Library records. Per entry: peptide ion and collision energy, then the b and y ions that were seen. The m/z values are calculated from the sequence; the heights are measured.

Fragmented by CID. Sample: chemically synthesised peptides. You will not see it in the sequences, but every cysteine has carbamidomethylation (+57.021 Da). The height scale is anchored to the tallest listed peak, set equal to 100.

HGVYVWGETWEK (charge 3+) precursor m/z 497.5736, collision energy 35
147.113	2 y1
195.088	1 b2
229.113	1 b4++
276.155	3 y2
278.648	5 b5++
282.145	1 y4++
294.156	2 b3
346.666	1 y5++
371.687	90 b6++
375.177	25 y6++
400.198	10 b7++
457.219	17 b4
462.235	9 y3
464.719	6 b8++
468.217	86 y7++
515.243	9 b9++
517.751	3 y8++
556.288	100 b5
563.282	16 y4
599.282	6 y9++
608.283	5 b10++
672.804	23 b11++
677.327	1 y11++
692.325	14 y5
742.367	22 b6
749.346	74 y6
799.389	4 b7
928.431	2 b8
935.426	10 y7
1029.479	1 b9
1197.557	1 y9
1215.558	1 b10

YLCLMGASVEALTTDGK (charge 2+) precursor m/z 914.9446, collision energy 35
277.155	2 b2
319.161	3 y3
420.209	9 y4
437.185	17 b3
467.248	9 y9++
521.257	29 y5
546.283	3 y11++
550.269	8 b4
634.341	15 y6
640.314	1 y13++
681.310	19 b5
705.378	33 y7
738.331	7 b6
776.871	25 y15++
809.368	23 b7
833.413	3 y16++
834.420	42 y8
896.400	18 b8
933.489	24 y9
995.469	6 b9
1020.521	54 y10
1091.558	20 y11
1124.511	7 b10
1148.579	100 y12
1195.549	6 b11
1279.620	39 y13
1308.633	10 b12
1392.704	16 y14
1409.680	6 b13
1510.728	1 b14
1552.734	5 y15
1625.755	2 b15
1665.819	1 y16
1682.776	1 b16

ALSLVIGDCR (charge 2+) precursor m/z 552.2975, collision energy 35
175.119	1 y1
185.128	3 b2
272.160	4 b3
310.645	1 y5++
335.150	11 y2
360.179	1 y6++
385.245	8 b4
416.721	1 y7++
450.177	23 y3
460.237	13 y8++
484.313	50 b5
507.198	100 y4
516.779	1 y9++
597.397	50 b6
620.282	86 y5
654.419	14 b7
719.350	31 y6
769.445	6 b8
832.435	6 y7
919.467	17 y8
929.476	2 b9
1032.551	1 y9

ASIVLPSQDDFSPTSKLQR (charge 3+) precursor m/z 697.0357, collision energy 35
272.160	2 b3
303.178	1 y2
316.198	1 y5++
371.229	4 b4
415.248	1 y7++
416.262	1 y3
484.313	7 b5
532.298	1 y9++
544.357	1 y4
581.366	1 b6
589.812	1 y10++
631.389	1 y5
647.325	1 y11++
668.398	1 b7
711.355	1 y12++
732.436	1 y6
754.871	2 y13++
796.456	1 b8
803.397	100 y14++
829.489	1 y7
837.423	1 b16++
859.939	46 y15++
911.483	1 b9
916.521	1 y8
957.994	1 b18++
966.015	5 y17++
1026.510	1 b10
1063.589	1 y9
1178.616	1 y10
1260.611	1 b12
1545.743	1 b15

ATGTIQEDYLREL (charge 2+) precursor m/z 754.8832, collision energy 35
230.114	1 b3
261.145	4 y2
331.161	6 b4
417.246	60 y3
444.245	10 b5
469.235	1 y7++
530.330	35 y4
533.264	4 y8++
572.304	10 b6
589.806	6 y9++
624.815	41 b11++
640.330	4 y10++
668.841	21 y11++
689.336	100 b12++
693.393	32 y5
701.346	12 b7
719.365	9 y12++
808.420	41 y6
816.373	13 b8
937.463	59 y7
979.437	13 b9
1065.521	97 y8
1092.521	25 b10
1178.605	21 y9
1248.622	36 b11
1279.653	2 y10
1336.674	8 y11
1377.664	2 b12
1437.722	1 y12

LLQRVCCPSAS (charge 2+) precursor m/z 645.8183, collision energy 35
227.175	2 b2
264.119	2 y3
355.234	4 b3
361.172	35 y4
385.721	4 b6++
511.335	12 b4
514.262	17 b8++
521.202	30 y5
532.734	19 y9++
557.778	21 b9++
589.276	12 y10++
593.297	100 b10++
610.404	42 b5
681.233	11 y6
770.434	36 b6
780.302	6 y7
930.465	55 b7
936.403	8 y8
1027.518	1 b8
1064.461	5 y9
1114.550	1 b9
1177.545	1 y10
1185.587	1 b10

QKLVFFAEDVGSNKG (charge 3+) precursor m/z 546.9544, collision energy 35
185.626	1 b3++
203.108	1 y4++
204.134	2 y2
235.160	1 b4++
257.161	2 b2
281.153	4 y6++
308.694	1 b5++
318.177	6 y3
338.667	2 y7++
370.245	5 b3
382.229	9 b6++
403.188	7 y8++
405.209	21 y4
417.747	20 b7++
438.707	13 y9++
462.231	100 y5
469.313	13 b4
482.269	44 b8++
512.241	19 y10++
539.782	7 b9++
561.299	19 y6
585.775	6 y11++
589.316	94 b10++
616.382	6 b5
617.827	27 b11++
635.309	3 y12++
661.343	14 b12++
676.326	25 y7
718.364	30 b13++
763.450	10 b6
782.412	18 b14++
805.369	14 y8
834.487	8 b7
876.406	8 y9
963.530	2 b8
1023.474	1 y10
1078.557	6 b9

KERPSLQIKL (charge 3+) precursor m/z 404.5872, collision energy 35
132.102	16 y1
187.144	1 y3++
207.627	1 b3++
251.173	1 y4++
256.153	1 b4++
258.145	1 b2
260.197	8 y2
307.715	1 y5++
351.231	1 y6++
356.211	5 b6++
373.281	5 y3
414.246	2 b3
420.240	11 b7++
476.782	50 b8++
477.808	16 y8++
501.340	5 y4
511.299	1 b4
540.830	100 b9++
542.330	81 y9++
614.424	1 y5
701.456	1 y6
711.415	3 b6
798.508	1 y7
839.473	3 b7
952.557	6 b8
954.609	1 y8

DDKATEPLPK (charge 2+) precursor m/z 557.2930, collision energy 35
231.061	1 b2
244.166	33 y2
266.124	1 b5++
292.176	1 y5++
357.250	1 y3
359.156	6 b3
378.219	1 y7++
379.172	1 b7++
430.193	20 b4
442.266	55 y8++
454.302	45 y4
484.240	2 b9++
499.779	100 y9++
531.241	6 b5
583.345	7 y5
660.284	21 b6
684.393	52 y6
755.430	71 y7
757.336	3 b7
870.420	28 b8
883.525	2 y8
967.473	1 b9
998.552	1 y9